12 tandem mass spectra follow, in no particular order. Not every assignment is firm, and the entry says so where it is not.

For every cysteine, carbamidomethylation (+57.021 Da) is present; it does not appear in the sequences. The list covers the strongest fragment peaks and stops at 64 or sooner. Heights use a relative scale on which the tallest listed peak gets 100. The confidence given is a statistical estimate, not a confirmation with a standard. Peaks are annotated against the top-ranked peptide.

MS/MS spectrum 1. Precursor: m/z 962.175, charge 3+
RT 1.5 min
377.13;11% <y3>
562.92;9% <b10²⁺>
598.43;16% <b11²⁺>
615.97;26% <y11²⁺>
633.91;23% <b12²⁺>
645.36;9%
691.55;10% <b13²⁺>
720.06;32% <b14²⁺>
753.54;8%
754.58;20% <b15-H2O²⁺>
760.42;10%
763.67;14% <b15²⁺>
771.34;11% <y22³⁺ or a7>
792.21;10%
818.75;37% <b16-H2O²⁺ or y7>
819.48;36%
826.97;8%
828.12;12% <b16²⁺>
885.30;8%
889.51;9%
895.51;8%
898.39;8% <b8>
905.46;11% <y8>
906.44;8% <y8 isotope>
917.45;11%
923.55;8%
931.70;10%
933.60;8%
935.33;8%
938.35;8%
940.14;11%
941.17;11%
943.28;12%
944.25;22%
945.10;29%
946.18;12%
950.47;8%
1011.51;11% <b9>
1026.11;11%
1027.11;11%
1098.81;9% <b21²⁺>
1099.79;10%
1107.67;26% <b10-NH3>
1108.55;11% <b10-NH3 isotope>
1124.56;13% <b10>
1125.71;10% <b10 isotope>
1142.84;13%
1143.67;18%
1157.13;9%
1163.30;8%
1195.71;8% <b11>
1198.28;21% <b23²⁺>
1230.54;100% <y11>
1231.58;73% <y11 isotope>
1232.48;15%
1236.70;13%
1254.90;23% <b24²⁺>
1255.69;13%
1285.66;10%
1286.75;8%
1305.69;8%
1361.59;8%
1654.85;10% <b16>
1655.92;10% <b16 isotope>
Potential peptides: {"[Delta:H(2)C(2)]-YGLTIKPVILAADGSEPDLSEQALTEK": 0.55, "something unlisted": 0.45}
Precursor neutral mass: 2883.503 Da

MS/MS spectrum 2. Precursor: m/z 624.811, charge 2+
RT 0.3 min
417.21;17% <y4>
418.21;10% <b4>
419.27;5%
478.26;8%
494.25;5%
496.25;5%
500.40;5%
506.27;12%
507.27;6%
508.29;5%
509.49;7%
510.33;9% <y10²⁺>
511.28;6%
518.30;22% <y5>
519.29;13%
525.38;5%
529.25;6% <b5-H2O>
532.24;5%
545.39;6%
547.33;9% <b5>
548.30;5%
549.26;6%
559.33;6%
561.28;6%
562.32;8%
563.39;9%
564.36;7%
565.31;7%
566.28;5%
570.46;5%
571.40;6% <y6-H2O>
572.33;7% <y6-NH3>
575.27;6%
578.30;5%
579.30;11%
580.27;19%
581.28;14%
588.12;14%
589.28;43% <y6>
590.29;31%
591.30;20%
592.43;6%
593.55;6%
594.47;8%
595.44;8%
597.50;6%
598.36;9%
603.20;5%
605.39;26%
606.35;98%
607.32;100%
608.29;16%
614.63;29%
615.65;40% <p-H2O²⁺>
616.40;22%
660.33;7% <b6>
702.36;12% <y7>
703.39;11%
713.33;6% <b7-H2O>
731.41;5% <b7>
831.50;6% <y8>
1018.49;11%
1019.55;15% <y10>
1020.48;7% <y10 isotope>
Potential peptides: {"TQSTQ[Deamidated]LATGGQR": 0.90, "TQ[Deamidated]STQLATGGQR": 0.10}
Too few site-determining ions to place the modification firmly.
PTMs: deamidation on Q5; Monoisotopic mass: 1247.6106 Da; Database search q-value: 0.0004; Precursor neutral mass: 1247.607 Da; Residues whose order the peaks leave open: T1-Q2, S3-T4, G9-R12

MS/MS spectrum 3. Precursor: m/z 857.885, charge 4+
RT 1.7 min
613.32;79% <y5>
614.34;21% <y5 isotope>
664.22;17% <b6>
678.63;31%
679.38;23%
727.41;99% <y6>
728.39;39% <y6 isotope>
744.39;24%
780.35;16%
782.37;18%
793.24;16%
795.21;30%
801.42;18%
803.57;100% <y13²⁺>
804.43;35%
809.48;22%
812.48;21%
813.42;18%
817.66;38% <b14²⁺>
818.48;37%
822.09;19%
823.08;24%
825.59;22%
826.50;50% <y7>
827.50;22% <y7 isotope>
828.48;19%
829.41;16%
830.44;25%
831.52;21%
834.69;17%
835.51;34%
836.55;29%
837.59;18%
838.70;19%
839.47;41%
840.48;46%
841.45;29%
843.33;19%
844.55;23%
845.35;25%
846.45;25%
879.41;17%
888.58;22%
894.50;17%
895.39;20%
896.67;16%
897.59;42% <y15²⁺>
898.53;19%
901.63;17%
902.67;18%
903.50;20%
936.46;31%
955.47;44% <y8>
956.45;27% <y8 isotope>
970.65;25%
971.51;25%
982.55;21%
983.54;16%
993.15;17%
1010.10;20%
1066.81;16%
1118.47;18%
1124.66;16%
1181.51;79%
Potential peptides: {"NDLSYAGNFLNM[Oxidation]MFSTPCETYEVNPVLER isolated at M+1": 0.60, "NDLSYAGNFLNMM[Oxidation]FSTPCETYEVNPVLER isolated at M+1": 0.25, "something unlisted": 0.15}
Too few site-determining ions to place the modification firmly.
Precursor neutral mass: 3427.511 Da (M+1 peak)

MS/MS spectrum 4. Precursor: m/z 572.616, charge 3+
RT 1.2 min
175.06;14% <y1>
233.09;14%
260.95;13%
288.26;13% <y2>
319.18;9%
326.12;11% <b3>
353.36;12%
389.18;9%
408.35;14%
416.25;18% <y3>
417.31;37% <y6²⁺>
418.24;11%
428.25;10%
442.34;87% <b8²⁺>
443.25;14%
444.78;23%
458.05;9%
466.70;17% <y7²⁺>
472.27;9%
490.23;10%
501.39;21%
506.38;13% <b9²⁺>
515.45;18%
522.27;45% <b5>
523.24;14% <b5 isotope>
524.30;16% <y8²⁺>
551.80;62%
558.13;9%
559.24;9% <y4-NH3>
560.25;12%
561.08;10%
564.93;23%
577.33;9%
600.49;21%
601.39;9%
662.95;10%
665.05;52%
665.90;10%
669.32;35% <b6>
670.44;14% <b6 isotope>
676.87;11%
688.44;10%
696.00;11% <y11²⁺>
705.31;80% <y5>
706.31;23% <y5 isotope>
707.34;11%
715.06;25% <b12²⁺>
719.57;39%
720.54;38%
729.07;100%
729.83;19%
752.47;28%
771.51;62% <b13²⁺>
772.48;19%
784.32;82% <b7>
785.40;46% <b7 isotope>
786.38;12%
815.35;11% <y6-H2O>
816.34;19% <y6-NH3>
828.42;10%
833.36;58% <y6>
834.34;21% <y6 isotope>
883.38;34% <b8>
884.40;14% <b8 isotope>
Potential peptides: {"[Delta:H(2)C(2)]-LGEPVFDVQECQIR": 0.85, "something unlisted": 0.15}
PTMs: an acetaldehyde adduct on the N-terminus; Monoisotopic mass: 1714.8349 Da; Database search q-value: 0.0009; Precursor neutral mass: 1714.826 Da; Residues whose order the peaks leave open: L1-E3, P4-V5, E10-C11

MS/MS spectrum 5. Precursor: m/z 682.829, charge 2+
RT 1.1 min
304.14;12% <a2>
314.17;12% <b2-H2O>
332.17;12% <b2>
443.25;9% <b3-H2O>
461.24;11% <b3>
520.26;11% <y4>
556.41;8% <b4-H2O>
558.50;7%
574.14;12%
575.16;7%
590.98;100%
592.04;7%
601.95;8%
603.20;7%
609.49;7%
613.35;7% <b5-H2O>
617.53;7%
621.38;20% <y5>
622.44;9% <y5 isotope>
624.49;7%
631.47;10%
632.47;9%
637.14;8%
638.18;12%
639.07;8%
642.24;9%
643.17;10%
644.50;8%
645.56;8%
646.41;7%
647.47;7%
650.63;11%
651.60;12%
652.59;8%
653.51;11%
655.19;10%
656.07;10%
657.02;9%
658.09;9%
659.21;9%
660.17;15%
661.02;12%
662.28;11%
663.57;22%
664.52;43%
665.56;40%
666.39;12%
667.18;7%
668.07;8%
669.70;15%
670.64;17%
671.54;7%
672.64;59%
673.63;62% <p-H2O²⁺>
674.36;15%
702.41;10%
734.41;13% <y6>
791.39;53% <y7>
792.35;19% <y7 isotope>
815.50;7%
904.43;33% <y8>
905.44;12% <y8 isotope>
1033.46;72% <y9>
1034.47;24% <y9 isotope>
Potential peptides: {"W[Dioxidation]LELGLTDEEK": 0.90}
PTMs: dioxidation on W1; Monoisotopic mass: 1363.6507 Da; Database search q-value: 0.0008; Precursor neutral mass: 1363.643 Da; Residues whose order the peaks leave open: W1-L2, D8-K11

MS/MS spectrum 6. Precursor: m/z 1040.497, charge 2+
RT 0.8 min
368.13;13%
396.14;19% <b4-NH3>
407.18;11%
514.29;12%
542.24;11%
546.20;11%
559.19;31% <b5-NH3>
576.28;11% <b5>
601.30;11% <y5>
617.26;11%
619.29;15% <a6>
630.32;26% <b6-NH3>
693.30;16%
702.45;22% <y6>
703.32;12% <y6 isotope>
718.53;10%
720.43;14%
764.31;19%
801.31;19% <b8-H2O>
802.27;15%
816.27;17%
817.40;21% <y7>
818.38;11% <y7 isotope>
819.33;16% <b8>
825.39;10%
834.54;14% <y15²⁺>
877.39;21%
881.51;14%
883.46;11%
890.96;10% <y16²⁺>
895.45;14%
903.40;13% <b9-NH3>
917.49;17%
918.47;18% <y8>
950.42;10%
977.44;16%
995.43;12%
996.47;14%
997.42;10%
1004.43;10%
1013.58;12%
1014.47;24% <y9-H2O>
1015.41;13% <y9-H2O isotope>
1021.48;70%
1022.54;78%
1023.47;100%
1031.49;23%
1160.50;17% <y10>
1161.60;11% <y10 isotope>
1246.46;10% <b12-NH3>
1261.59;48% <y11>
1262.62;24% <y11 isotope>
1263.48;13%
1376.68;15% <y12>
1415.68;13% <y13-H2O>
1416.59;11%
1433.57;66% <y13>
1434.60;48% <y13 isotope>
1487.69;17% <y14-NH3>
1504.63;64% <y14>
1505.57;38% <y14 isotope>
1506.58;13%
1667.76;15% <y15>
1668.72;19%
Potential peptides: {"QGNLYAGDTQNTN[Deamidated]TNQLVK": 0.60, "QGNLYAGDTQ[Deamidated]NTNTNQLVK": 0.15, "QGNLYAGDTQNTNTN[Deamidated]QLVK": 0.10, "QGNLYAGDTQNTNTNQ[Deamidated]LVK": 0.05}
Too few site-determining ions to place the modification firmly.
Precursor neutral mass: 2078.979 Da

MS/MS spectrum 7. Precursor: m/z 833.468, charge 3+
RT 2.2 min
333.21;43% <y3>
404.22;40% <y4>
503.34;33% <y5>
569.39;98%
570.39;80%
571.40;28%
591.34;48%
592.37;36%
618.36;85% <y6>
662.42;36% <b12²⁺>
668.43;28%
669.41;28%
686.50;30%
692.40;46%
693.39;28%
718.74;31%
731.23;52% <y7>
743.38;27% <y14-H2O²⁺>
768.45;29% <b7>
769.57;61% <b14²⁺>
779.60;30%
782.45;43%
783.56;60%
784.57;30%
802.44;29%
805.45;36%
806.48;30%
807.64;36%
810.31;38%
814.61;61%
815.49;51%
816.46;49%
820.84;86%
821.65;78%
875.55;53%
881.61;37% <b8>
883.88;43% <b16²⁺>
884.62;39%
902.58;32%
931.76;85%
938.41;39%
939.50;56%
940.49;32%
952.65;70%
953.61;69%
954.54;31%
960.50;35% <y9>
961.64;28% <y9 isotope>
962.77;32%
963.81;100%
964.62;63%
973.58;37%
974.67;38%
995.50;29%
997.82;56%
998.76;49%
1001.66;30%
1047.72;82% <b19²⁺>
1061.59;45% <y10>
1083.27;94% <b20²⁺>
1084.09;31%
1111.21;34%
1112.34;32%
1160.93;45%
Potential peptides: {"QQGIEVLLLTDLLTQTLDVADAK isolated at M+1": 0.90}
PTMs: none; Monoisotopic mass: 2496.3687 Da; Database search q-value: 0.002; Precursor neutral mass: 2497.382 Da (M+1 peak); Residues whose order the peaks leave open: Q1-L7, L9-L12, Q15-T16, D21-K23

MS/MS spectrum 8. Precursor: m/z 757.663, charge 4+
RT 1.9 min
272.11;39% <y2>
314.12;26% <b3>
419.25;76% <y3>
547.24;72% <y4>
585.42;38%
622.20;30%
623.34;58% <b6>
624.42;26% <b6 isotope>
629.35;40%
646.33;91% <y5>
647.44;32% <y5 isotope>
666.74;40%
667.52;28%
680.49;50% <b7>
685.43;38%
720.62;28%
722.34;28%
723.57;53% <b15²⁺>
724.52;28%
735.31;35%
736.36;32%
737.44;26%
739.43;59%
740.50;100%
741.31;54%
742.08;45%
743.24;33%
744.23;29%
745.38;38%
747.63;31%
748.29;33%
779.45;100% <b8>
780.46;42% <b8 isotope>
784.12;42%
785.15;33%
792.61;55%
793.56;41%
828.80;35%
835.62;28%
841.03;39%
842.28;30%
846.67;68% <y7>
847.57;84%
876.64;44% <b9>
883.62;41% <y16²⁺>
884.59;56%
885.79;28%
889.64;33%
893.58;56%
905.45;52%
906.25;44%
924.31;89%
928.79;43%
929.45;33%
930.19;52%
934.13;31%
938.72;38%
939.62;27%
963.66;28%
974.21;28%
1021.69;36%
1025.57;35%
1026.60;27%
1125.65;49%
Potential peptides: {"TLVPVLGVPVQSAALSGLDSLYSIVQM[Oxidation]PR isolated at M+1": 0.50, "TLVPVLGVPVQ[Deamidated]SAALSGLDSLYSIVQM[Oxidation]PR": 0.35, "something unlisted": 0.15}
Deamidation and a 13C precursor both add about 1 Da.
Precursor neutral mass: 3026.623 Da (M+1 peak)

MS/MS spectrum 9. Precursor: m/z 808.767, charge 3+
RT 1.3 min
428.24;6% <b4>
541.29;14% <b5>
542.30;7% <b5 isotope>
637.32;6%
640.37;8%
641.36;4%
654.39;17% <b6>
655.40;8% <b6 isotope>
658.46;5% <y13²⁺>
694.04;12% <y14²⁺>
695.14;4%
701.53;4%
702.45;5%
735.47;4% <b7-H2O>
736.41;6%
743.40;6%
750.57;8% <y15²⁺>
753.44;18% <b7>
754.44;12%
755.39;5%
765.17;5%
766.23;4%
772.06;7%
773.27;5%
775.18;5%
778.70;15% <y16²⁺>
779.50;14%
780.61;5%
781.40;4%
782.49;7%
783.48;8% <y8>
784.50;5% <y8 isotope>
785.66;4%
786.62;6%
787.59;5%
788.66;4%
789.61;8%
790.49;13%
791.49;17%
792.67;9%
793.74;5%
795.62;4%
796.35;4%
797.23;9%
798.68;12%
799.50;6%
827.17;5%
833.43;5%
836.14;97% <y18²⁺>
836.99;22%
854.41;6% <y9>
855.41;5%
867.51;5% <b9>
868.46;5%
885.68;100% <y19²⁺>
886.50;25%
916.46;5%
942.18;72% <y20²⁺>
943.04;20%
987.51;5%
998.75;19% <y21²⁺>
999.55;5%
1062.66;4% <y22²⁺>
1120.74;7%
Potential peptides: {"IADQLIVGGGIANTFVAAQGHSVGK isolated at M+1": 0.80, "something unlisted": 0.20}
Precursor neutral mass: 2423.279 Da (M+1 peak)

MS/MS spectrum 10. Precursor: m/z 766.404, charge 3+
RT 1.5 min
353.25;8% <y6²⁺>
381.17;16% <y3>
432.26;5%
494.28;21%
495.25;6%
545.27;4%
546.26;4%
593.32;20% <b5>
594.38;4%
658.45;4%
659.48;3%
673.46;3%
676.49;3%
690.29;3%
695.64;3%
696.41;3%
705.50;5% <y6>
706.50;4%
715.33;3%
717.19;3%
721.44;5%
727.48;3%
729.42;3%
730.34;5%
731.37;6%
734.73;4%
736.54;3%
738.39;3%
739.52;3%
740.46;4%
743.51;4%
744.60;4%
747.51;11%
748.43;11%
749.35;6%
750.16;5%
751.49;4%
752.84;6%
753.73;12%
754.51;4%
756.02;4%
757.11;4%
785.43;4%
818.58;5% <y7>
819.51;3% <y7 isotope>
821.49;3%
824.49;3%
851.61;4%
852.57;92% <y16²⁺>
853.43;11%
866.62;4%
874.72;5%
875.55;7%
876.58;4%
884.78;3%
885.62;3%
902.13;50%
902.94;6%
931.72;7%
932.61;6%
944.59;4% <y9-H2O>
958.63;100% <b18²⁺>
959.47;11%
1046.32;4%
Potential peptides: {"LKTLHHSDSAPFGSLLNPAYK isolated at M+1": 0.95}
PTMs: none; Monoisotopic mass: 2295.2012 Da; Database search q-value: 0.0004; Precursor neutral mass: 2296.190 Da (M+1 peak); Residues whose order the peaks leave open: L1-H5, H6-S14, L16-P18, A19-K21

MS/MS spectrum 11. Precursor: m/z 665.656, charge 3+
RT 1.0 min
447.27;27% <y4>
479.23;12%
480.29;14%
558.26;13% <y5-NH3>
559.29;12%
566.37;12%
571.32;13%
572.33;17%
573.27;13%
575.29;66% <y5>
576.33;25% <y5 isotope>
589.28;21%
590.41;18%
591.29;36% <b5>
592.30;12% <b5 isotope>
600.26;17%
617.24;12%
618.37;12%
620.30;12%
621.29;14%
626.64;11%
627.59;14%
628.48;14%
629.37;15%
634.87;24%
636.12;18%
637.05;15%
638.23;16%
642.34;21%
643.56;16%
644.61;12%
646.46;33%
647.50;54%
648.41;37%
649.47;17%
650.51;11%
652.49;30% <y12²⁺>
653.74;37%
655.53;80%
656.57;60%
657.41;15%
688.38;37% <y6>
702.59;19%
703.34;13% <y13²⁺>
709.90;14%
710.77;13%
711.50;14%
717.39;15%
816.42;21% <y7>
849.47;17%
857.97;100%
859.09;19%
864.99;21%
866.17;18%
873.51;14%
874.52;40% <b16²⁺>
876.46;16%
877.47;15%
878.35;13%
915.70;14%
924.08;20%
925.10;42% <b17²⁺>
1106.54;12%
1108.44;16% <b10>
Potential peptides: {"YTP[Oxidation]NVTDATEAQIQQATK": 0.65, "something unlisted": 0.35}
Precursor neutral mass: 1993.946 Da

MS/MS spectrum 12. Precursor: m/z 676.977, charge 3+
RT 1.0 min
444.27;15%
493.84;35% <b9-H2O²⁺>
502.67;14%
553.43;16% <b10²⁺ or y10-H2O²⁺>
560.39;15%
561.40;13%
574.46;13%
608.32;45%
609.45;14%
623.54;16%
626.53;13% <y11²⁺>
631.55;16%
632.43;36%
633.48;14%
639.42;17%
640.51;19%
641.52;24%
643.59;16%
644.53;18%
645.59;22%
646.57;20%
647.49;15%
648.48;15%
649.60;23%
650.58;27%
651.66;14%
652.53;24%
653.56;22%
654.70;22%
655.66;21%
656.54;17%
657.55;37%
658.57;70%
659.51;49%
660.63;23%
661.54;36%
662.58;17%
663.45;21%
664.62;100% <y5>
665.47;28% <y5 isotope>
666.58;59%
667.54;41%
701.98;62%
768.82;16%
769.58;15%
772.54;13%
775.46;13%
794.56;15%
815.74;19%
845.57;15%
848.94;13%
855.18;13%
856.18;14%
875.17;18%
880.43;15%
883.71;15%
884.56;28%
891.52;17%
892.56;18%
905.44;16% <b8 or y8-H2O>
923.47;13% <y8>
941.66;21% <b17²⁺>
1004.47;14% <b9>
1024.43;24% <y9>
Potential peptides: {"NMQNTMGQVTTSAEQM[Oxidation]LK isolated at M+1": 0.55, "something unlisted": 0.45}
Precursor neutral mass: 2027.909 Da (M+1 peak)

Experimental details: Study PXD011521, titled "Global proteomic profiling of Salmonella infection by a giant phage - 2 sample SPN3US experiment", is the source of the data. The study profiles the proteome of Salmonella enterica serovar Typhimurium cells infected with the giant phage SPN3US. It compares them with an uninfected culture at 20 minutes post infection. Each sample's gel lane was cut into six slices that were analysed separately. The protease here was trypsin. Spectra were acquired on LTQ Orbitrap Velos. Expect fragment mass errors of up to 0.5 m/z.